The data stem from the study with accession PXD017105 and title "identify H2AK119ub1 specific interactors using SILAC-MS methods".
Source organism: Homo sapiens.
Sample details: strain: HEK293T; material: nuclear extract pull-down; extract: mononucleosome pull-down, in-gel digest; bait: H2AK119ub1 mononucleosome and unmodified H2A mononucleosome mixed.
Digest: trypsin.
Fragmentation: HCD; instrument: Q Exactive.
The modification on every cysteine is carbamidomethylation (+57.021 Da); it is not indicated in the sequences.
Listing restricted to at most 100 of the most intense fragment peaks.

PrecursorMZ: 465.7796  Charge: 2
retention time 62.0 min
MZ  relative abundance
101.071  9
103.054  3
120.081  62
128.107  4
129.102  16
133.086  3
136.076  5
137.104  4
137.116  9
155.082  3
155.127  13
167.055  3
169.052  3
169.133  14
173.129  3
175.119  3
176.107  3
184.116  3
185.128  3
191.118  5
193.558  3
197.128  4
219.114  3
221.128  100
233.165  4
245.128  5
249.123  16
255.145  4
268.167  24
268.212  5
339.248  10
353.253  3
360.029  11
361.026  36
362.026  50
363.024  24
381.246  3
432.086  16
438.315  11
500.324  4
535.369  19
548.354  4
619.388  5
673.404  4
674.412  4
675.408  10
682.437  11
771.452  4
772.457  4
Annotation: y1 +K(+8) 155.127, y2 +L 268.212, y3 +A 339.248, y4 +V 438.315, y5 +P 535.369, y6 +F 682.437, b2 +TF 249.123, y1-18 137.116, a2 221.128, internal-PV-28 169.133, internal-AL 185.128, internal-PV 197.128, internal-FP 245.128, internal-PVA 268.167, internal-PVAL 381.246, imm F 120.081
Match: TFFPVALK(+8)
Chance of being right: 99%
Error: -2.1 ppm
Source protein: Zinc finger C2HC domain-containing protein 1A (ZC2HC1A, Q96GY0)
Residues: 25-32
Taxon: Homo sapiens
Observed mass: 929.545 Da